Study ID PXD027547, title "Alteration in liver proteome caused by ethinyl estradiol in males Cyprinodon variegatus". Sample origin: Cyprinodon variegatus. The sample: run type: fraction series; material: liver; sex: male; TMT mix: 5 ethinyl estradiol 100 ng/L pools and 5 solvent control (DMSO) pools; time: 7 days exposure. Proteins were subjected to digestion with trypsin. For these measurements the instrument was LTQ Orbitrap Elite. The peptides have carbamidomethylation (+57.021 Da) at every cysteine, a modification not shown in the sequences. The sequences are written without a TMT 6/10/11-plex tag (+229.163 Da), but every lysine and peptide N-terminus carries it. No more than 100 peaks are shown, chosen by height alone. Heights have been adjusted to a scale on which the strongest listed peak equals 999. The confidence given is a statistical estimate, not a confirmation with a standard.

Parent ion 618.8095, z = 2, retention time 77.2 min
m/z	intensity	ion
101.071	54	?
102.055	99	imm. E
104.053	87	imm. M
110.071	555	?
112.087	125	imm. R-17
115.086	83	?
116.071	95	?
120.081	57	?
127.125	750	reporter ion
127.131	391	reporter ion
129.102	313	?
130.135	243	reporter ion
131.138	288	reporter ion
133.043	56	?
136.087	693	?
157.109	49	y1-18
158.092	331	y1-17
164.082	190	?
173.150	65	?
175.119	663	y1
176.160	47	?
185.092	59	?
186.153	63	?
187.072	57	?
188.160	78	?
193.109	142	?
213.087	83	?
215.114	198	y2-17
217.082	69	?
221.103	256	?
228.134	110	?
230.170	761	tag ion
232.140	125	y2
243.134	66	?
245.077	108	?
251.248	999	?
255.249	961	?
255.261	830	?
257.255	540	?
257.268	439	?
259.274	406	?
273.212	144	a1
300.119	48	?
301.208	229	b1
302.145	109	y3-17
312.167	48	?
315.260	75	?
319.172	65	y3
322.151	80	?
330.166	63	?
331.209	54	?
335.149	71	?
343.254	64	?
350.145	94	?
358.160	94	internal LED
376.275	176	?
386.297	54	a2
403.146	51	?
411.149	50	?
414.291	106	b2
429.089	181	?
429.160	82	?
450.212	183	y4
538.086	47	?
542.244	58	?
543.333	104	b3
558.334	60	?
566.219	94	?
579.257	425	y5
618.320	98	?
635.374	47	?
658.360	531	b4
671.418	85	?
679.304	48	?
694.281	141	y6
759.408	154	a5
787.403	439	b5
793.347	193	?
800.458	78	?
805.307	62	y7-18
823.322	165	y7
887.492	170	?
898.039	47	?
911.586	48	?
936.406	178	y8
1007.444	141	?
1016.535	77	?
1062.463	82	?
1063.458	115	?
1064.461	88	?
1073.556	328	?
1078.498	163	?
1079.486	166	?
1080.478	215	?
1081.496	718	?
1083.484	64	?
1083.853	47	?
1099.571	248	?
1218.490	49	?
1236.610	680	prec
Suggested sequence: ALEDEMSGR, probability 99%
PTMs: only the fixed ones | Chemical formula: C47[13C]4H86N13[15N]O19S | Theoretical neutral mass: 1235.6019 Da | Error: +2.1 ppm | Matched intensity: 40% | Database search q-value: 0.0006 | Neutral mass: 1235.604 Da | Order not shown by the fragments: none